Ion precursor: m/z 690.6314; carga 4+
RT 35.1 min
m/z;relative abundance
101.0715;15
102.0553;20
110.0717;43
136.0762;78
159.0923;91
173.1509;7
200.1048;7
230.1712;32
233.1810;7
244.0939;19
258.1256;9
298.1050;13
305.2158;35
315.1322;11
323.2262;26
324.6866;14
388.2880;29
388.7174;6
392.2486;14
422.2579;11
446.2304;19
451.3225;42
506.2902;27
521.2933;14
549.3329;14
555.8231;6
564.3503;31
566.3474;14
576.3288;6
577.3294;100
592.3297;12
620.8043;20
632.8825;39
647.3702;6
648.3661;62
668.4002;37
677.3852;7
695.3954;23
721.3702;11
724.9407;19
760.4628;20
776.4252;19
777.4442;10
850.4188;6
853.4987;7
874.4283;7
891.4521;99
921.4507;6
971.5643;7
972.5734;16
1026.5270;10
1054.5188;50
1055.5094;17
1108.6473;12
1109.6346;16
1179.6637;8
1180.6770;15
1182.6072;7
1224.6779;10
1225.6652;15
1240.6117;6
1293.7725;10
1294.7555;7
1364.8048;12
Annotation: y1 +K(tmtpro) at 451.3225, y2 +D at 566.3474, y3 +E at 695.3954, y4 2+ +K(tmtpro) at 564.3503, y5 2+ +H at 632.8825, y5 3+ at 422.2579, y6 2+ +A at 668.4002, y7 2+ +L at 724.9407, y8 2+ +A at 760.4628, y9 2+ +W at 853.4987, b1 +(tmtpro)-S at 392.2486, b3 +GG at 506.2902, b4 +A at 577.3294, b5 +A at 648.3661, b6 +Q at 776.4252, b7 +D at 891.4521, b8 +Y at 1054.5188, y3-H2O at 677.3852, b7-NH3 at 874.4283, a4 at 549.3329, a8 at 1026.5270, AQ internal at 200.1048, QD internal at 244.0939, WA internal at 258.1256, AQD internal at 315.1322, imm Q at 101.0715, imm E at 102.0553, imm H at 110.0717, imm Y at 136.0762, imm W at 159.0923, tag ion at 305.2158
Interpretation: (tmtpro)-SGGAAQDYWALAHK(tmtpro)EDK(tmtpro)
Reliability: 0.99
Could also be: none
Calculated monoisotopic mass: 2758.4860 Da | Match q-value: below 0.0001 | Protein: IQ motif and SEC7 domain-containing protein 1 (Iqsec1, Q8R0S2) | Protein positions: 334-350 | Taxon: Mus musculus | Observed mass: 2758.496 Da | Order taken from the database: none

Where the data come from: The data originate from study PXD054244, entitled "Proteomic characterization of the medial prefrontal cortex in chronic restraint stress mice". Organism: Mus musculus. Conditions of this sample: material: medial prefrontal cortex. The peptides come from proteins digested with trypsin. Instrument = Orbitrap Fusion Lumos.